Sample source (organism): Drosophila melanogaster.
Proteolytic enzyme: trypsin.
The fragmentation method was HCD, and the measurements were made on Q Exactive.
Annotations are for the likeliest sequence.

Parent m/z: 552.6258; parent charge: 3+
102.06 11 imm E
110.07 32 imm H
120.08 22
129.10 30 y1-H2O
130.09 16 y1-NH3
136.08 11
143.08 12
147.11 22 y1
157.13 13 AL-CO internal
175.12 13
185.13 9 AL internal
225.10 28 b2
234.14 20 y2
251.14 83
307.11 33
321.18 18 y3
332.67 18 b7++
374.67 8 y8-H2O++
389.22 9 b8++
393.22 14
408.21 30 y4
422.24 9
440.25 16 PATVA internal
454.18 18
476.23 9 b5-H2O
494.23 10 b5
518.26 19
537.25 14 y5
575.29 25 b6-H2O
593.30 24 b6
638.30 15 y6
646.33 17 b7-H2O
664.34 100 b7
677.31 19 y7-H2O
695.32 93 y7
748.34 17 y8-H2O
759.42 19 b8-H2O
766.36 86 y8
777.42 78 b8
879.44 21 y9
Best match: SHPATVALLAGTESSSK
How sure: very strong
Lower-ranked matches: none in contention
Molecular formula: C70H118N20O26 | Monoisotopic mass: 1654.8526 Da | Error: +1.8 ppm | Cleavages seen: 13 of 16 | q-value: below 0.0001 | Organism: Drosophila melanogaster | Stretches of unproven order: S1-H2, P3-T5